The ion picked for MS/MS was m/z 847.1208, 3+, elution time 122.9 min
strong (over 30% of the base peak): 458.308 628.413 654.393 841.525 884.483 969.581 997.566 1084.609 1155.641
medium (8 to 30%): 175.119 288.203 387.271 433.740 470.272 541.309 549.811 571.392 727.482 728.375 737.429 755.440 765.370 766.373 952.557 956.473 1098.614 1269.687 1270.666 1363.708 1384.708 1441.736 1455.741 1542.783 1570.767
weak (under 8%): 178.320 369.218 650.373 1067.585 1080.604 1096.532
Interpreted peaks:
  175.119 y1 +R
  288.203 y2 +L
  387.271 y3 +V
  458.308 y4 +A
  571.392 y5 +I
  628.413 y6 +G
  727.482 y7 +V
  841.525 y8 +N
  969.581 y9 +Q
  1084.609 y10 +D
  1269.687 y12 +NA
  1441.736 y14 +GD
  1542.783 y15 +T
  470.272 b4
  541.309 b5 +A
  654.393 b6 +L
  755.440 b7 +T
  884.483 b8 +E
  997.566 b9 +L
  1098.614 b10 +T
  549.811 b10²⁺
  1155.641 b11 +G
  1270.666 b12 +D
  1384.708 b13 +N
  1455.741 b14 +A
  728.375 b14²⁺
  1570.767 b15 +D
  956.473 b18²⁺ +QNV
  952.557 y9-NH3
  1067.585 y10-NH3
  737.429 b7-H2O
  369.218 b7-H2O²⁺
  433.740 b8-H2O²⁺
  1080.604 b10-H2O
Leading candidate: RALEALTELTGDNADQNVGIAVLR (very high, 99%)
Modified residues: none
Chemical formula: C107H183N33O38
Monoisotopic mass: 2538.3402 Da
Explained intensity: 93%
Bond coverage: 20 of 23
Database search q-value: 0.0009
Termini: one end was not made by the enzyme

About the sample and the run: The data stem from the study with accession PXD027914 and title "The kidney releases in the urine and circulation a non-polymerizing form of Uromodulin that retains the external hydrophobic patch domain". The sample: organism: Homo sapiens; method: Orbitrap Fusion Lumos, trypsin digest, EThcD. The peptides come from proteins digested with trypsin. Frag. method: HCD.